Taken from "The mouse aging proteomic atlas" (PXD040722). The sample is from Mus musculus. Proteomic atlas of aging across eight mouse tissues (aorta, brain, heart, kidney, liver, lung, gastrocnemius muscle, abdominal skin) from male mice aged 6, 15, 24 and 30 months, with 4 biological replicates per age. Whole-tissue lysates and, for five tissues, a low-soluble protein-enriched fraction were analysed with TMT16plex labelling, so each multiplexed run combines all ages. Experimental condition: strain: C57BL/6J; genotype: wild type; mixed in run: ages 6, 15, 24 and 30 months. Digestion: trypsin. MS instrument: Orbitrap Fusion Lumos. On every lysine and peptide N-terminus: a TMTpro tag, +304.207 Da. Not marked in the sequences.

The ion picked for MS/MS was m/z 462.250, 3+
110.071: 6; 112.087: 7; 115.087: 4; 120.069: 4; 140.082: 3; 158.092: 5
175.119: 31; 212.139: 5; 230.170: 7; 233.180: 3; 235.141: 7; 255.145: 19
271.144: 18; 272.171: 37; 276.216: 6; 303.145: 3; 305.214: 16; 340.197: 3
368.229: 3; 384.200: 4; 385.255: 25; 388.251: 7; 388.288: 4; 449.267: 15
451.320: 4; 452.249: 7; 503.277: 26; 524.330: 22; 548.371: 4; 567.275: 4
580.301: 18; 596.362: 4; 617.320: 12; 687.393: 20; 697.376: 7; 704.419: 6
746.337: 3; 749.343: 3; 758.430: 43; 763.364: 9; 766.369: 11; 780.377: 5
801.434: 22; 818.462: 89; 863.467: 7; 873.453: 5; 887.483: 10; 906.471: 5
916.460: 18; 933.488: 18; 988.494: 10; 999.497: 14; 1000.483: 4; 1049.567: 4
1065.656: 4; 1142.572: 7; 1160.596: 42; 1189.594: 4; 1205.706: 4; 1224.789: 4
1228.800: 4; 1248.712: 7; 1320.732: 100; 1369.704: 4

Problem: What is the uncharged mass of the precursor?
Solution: Result 1383.728 Da; calc: (m/z − 1.00728) × 3.

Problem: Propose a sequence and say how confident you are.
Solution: {"M[Oxidation]DNYRIPR": "confident, 99%"}

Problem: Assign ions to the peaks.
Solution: 112.087 (imm R-NH3), 158.092 (y1-NH3+), 175.119 (y1+), 255.145 (y2-NH3+), 272.171 (y2+), 305.214 (tag ion), 368.229 (y3-NH3+), 385.255 (y3+), 452.249 (b1+), 503.277 (b2-CH4SO+), 524.330 (y4-NH3+), 567.275 (b2+), 617.320 (b3-CH4SO+), 687.393 (y5-NH3+), 704.419 (y5+), 801.434 (y6-NH3+), 818.462 (y6+), 916.460 (y7-NH3+), 933.488 (y7+), 1000.483 (b5+), 1049.567 (b6-CH4SO+)

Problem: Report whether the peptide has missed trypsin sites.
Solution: The missed-cleavage count is 1, with no cut after R5.

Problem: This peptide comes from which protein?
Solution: Peroxisomal acyl-coenzyme A oxidase 1 (Acox1, Q9R0H0), residues 242 to 249; number of other genes with the same peptide: 2.